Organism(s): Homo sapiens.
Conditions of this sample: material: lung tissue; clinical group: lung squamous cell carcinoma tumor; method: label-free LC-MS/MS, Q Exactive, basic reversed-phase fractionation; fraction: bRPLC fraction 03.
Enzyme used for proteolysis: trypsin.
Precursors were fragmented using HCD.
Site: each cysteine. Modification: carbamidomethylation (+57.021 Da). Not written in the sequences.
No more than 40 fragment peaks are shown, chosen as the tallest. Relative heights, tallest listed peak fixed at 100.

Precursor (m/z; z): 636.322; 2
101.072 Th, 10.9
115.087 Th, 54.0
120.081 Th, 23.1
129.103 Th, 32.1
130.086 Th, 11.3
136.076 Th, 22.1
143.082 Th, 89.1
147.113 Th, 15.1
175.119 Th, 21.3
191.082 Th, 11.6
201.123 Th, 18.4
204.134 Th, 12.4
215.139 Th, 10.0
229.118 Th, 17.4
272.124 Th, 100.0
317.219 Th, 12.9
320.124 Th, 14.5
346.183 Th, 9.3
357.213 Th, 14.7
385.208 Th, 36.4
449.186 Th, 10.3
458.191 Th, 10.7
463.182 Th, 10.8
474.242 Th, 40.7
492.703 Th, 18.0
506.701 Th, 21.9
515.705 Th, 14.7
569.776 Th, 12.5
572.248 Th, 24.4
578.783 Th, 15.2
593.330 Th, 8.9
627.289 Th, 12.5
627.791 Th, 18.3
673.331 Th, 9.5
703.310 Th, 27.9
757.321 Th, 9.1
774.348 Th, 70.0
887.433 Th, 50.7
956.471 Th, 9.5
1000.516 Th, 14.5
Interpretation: [+43.0058]-VEILANDQGNR (uncertain, 50%); else [+43.0058]-VEIIANDQGNR (uncertain, 50%)
Measured neutral mass: 1270.629 Da
Fragment annotation for the first candidate: y1 at 175.119, y3 at 346.183, y4 at 474.242, y6 at 703.310, y7 at 774.348, y8 at 887.433, y9 at 1000.516, b1 at 143.082, b2 at 272.124, b3 at 385.208, y5-NH3 at 572.248, y7-NH3 at 757.321, a1 at 115.087, a3 at 357.213, imm. Q at 101.072